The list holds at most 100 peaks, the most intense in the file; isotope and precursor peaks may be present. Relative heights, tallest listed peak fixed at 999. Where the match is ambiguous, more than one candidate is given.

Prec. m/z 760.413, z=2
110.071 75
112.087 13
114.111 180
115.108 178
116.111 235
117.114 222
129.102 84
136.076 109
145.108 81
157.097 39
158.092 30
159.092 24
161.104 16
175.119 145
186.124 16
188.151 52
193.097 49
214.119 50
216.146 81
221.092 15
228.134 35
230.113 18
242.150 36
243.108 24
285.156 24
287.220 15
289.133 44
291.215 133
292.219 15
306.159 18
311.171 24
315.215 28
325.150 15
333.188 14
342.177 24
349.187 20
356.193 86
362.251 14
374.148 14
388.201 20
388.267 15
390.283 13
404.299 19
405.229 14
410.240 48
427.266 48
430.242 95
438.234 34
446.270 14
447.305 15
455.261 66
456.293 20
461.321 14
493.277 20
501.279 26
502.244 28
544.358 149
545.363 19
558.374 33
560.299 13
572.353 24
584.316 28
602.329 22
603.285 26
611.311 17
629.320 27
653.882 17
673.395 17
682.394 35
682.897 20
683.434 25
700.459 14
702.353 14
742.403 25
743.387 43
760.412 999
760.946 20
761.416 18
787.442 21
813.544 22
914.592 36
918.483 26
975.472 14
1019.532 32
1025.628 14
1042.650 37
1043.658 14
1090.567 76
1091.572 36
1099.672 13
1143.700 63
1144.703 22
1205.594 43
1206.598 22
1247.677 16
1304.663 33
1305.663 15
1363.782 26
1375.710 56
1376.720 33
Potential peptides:
- [iTRAQ4plex]-AVDATMNQVLASR | highly likely, 90%
Chemical formula: C60[13C]3H110N19[15N]O21S; Theoretical neutral mass: 1518.7946 Da; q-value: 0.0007; Specificity: one end was not made by the enzyme; Stretches of unproven order: A11-S12
Interpreted peaks: imm(R-NH3) (112.087) | reporter (114.111) | reporter (115.108) | reporter (116.111) | reporter (117.114) | tag ion (145.108) | y1-NH3 (158.092) | y1 (175.119) | a1 (188.151) | b1 (216.146) | a2 (287.220) | b2 (315.215) | y3 (333.188) | int NQV (342.177) | int MNQ (374.148) | b3 (430.242) | y4 (446.270) | int NQVL (455.261) | b4 (501.279) | b5-H2O (584.316) | b5 (602.329) | y6 (673.395) | y7 (787.442) | y8 (918.483) | b8 (975.472) | y9 (1019.532) | y10 (1090.567) | y10+i (1091.572) | y11 (1205.594) | y11+i (1206.598) | y12 (1304.663) | y12+i (1305.663)

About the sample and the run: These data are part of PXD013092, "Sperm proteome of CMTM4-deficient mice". The biological source of the sample is Mus musculus. Conditions of this sample: material: sperm; itraq mix: Cmtm4 knockout and wild type. The peptides come from proteins digested with trypsin. The spectra were recorded on Q Exactive.